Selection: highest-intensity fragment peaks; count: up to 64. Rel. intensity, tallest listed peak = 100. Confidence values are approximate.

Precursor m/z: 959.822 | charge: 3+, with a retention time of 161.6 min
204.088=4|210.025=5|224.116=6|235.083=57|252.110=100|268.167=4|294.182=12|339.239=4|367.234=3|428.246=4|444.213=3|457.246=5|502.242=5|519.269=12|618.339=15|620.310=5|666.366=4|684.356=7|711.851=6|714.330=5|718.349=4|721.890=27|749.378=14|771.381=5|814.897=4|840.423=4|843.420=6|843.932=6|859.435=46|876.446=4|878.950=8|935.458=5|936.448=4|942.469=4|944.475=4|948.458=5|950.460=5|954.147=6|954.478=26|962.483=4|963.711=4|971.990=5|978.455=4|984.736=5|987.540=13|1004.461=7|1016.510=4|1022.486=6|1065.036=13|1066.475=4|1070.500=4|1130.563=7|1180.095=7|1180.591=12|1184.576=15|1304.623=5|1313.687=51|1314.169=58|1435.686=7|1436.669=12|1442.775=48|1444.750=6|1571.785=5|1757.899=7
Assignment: NHPAVVMWSVANEPSSALKPAAYYFK (secure)
Modifications: none
Chemical formula: C134H197N33O36S
Calculated mass: 2876.4320 Da
Explained intensity: 68%
Bonds covered: 14 of 25
Source protein: Beta-glucuronidase (Gusb, P12265)
Protein positions: 435-460
Species: Mus musculus
Order not shown by the fragments: N1-H2, P3-V5, N12-E13, P14-L18, P20-A22, F25-K26
Peak labels: 294.182 [y2], 457.246 [y3], 620.310 [y4], 859.435 [y7], 987.540 [y8], 1442.775 [y13], 721.890 [y13^2], 843.420 [y15^2], 878.950 [y16^2], 971.990 [y18^2], 1065.036 [y19^2], 1130.563 [y20^2], 1180.095 [y21^2], 1313.687 [y24^2], 252.110 [b2], 519.269 [b5], 618.339 [b6], 749.378 [b7], 935.458 [b8], 1022.486 [b9], 1435.686 [b13], 718.349 [b13^2], 235.083 [b2-17], 502.242 [b5-17], 224.116 [a2], 954.147 [p-17^3], 268.167 [internal PAV], 339.239 [internal LKP], 367.234 [internal PAVV], 684.356 [internal PAVVMW], 1180.591 [y21^2 M+1]

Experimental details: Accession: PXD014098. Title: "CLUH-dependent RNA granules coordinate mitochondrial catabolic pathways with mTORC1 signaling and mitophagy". Sample species: Mus musculus. Sample details: material: primary hepatocytes; genotype: liver-specific Cluh knockout. Cleaved with trypsin. Fragmentation was carried out by HCD, with Q Exactive as the instrument.